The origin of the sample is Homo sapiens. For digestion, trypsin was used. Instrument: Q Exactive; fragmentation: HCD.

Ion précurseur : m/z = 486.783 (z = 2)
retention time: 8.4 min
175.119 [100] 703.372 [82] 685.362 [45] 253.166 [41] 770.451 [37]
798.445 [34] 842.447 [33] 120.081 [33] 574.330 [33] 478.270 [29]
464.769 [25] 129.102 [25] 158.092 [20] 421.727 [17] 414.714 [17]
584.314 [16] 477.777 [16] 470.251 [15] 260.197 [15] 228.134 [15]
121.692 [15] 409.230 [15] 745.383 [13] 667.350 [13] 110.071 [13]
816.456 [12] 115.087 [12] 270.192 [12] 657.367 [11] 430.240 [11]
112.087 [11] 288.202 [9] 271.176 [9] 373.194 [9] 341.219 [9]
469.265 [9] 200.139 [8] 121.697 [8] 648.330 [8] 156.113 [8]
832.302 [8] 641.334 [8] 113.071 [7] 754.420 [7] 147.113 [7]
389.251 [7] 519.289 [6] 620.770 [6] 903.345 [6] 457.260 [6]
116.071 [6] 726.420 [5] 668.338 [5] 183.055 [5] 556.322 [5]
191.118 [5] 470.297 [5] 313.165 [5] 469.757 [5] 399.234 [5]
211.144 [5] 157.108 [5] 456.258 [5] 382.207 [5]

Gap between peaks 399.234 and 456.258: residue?
The interval measures 57.024 and matches glycine (G), residue mass 57.021.

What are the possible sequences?
* LREGQTLR - 0.99

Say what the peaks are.
y1 = 175.12, y2 = 288.20, y3 = 389.25, y5 = 574.33, y6 = 703.37, y7++ = 430.24, b2 = 270.19, b3 = 399.23, b4 = 456.26, b5 = 584.31, b6 = 685.36, b7 = 798.45, y1-H2O = 157.11, y1-NH3 = 158.09, y2-NH3 = 271.18, y5-H2O = 556.32, y7-NH3 = 842.45, y7-NH3++ = 421.73, b2-NH3 = 253.17, b3-NH3 = 382.21, b6-H2O = 667.35, b6-NH3 = 668.34, a6 = 657.37, a7 = 770.45, precursor-H2O++ = 477.78, precursor-NH3++ = 478.27, Imm-R-NH3 = 112.09